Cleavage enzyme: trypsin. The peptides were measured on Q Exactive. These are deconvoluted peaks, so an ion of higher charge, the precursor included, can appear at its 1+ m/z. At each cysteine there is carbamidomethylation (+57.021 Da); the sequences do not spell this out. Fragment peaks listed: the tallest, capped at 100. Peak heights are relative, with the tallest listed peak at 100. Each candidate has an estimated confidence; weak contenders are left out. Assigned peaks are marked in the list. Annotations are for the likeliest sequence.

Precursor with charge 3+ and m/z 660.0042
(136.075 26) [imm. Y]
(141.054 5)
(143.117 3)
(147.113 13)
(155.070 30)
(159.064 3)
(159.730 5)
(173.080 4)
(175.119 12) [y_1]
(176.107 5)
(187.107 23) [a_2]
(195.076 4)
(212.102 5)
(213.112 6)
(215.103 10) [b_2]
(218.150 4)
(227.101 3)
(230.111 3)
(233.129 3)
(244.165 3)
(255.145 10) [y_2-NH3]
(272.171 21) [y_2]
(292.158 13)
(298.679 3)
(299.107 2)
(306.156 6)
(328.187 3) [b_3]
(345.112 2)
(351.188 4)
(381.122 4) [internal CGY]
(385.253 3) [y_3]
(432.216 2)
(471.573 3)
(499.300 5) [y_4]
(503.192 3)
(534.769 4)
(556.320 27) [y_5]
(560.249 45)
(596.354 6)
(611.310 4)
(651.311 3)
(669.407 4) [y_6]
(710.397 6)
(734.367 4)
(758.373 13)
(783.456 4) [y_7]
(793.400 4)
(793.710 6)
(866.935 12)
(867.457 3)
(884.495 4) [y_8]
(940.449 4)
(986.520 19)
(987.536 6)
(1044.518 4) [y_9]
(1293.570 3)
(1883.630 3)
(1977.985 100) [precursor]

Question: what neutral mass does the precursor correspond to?
1976.991 Da, calculated as (m/z − 1.00728) × 3.

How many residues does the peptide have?
Residue count: 17.

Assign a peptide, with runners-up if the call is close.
{"DVLCGYLLCTNIGNIPR": "99%"}

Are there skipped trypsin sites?
None.